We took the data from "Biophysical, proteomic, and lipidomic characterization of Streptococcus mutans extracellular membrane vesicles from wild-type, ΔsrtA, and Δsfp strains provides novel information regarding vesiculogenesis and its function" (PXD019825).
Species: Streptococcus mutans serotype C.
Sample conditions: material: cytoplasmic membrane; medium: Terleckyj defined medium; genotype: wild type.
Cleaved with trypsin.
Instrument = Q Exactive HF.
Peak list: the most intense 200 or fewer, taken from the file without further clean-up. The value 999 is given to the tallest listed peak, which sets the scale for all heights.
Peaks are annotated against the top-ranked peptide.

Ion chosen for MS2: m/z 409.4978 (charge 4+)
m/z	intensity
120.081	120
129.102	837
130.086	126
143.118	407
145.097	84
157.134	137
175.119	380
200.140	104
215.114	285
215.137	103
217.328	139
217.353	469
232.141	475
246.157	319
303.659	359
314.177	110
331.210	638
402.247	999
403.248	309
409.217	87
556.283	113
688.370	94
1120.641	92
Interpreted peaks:
  175.119 y1
  232.141 y2
  331.210 y3
  402.247 y4
  1120.641 b11
  215.114 y2-17
  215.137 internal-TL
  403.248 y4 13C
Top hit: VKLLHTLNGSGLAVGR 0.90
Elemental formula: C72H127N23O20; Monoisotopic mass: 1633.9628 Da; Precursor error: -0.4 ppm; Bond coverage: 5 of 15; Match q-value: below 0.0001; Protein: Serine--tRNA ligase (serS, Q8DSB7); Residues: 375-390; Organism: Streptococcus mutans; Measured neutral mass: 1633.962 Da; Residues whose order the peaks leave open: V1-G11